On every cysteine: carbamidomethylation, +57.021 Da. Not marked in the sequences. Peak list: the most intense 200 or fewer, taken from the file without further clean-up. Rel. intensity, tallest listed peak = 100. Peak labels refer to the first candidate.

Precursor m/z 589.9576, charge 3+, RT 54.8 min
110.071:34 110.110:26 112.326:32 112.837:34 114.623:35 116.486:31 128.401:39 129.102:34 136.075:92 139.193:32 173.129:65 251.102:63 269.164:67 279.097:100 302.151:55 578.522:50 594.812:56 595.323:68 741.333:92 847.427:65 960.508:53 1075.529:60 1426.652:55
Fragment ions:
mz,ion
136.075,imm Y
251.102,a2
279.097,b2
302.151,int MGI
594.812,y11++
847.427,y8
960.508,y9
1075.529,y10
Proposed sequence: YDMGILDLGSGDEKVR (0.90)
Modified residues: none
Molecular formula: C75H122N20O27S
Error: +0.0 ppm
Intensity explained: 44%
Bond coverage: 5 of 15
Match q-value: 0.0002
Protein: Protein strawberry notch homolog 1 (SBNO1, A3KN83)
Protein's organism: Homo sapiens

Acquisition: Material from Homo sapiens was analysed. The study asks whether N-terminal cysteine proteins are acetylated by NatA or oxidised by the oxygen-sensing enzyme ADO. Here, FLAG-tagged JunB was immunoprecipitated from ADO knockout HAP1 cells treated with control siRNA or siRNA against NAA10 or NAA20, with two biological replicates each. The JunB N-terminal acetylation status was then determined by LC-MS/MS. Sample details: strain: HAP1; material: cells; genotype: ADO knockout, transfected with JUNB-FLAG plasmid; health: chronic myelogenous leukemia derived cell line; treatment: non-targeting control siRNA; dose: 25 nM siRNA; medium: IMDM; extract: JUNB-FLAG immunoprecipitation (Flag-Trap), Arg-C digest. Fragment spectra were generated by HCD and measured on Orbitrap Eclipse.